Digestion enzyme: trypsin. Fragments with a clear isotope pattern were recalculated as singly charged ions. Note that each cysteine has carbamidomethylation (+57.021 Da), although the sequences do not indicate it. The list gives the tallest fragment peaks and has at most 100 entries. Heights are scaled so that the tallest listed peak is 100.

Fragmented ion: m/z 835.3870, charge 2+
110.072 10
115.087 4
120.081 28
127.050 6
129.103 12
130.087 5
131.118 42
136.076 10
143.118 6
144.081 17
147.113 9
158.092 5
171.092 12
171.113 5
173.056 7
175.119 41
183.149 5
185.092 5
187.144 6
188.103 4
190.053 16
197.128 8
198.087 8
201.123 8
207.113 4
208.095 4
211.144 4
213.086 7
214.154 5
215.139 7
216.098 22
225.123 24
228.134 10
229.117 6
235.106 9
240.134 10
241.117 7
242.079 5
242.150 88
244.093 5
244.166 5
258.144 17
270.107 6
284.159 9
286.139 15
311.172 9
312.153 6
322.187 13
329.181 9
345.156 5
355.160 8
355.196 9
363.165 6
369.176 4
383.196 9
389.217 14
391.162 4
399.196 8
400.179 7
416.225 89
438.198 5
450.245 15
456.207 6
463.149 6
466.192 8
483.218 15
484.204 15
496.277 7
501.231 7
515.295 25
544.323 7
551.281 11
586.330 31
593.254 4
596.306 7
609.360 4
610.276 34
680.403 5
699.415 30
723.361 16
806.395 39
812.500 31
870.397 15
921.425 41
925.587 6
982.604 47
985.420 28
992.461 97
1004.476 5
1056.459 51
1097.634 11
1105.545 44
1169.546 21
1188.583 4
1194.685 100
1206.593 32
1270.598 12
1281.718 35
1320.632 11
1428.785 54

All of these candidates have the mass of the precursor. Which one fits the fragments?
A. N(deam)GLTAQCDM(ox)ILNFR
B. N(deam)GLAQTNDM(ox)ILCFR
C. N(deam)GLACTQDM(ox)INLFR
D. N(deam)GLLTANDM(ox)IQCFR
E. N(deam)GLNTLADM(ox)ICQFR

Select E (N(deam)GLNTLADM(ox)ICQFR). Matching b and y ions: 4 for A, 4 for B, 4 for C, 8 for D and 14 for E.

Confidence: high
Assignments:
imm(F): 120.081
y1-NH3+: 158.092
b2+: 173.056
y1+: 175.119
a3+: 258.144
b3+: 286.139
internal LNT-H2O: 311.172
y2+: 322.187
internal LNT: 329.181
b4+: 400.179
y3+: 450.245
b5-H2O+: 483.218
b5-NH3+: 484.204
b5+: 501.231
y4-NH3+: 593.254
b6-H2O+: 596.306
y4+: 610.276
y5+: 723.361
y6-CH4SO+: 806.395
y6+: 870.397
y7-CH4SO+: 921.425
y7+: 985.420
y8-CH4SO+: 992.461
y8+: 1056.459
y9-CH4SO+: 1105.545
y9+: 1169.546
y10-CH4SO+: 1206.593
y10+: 1270.598
y11-CH4SO+: 1320.632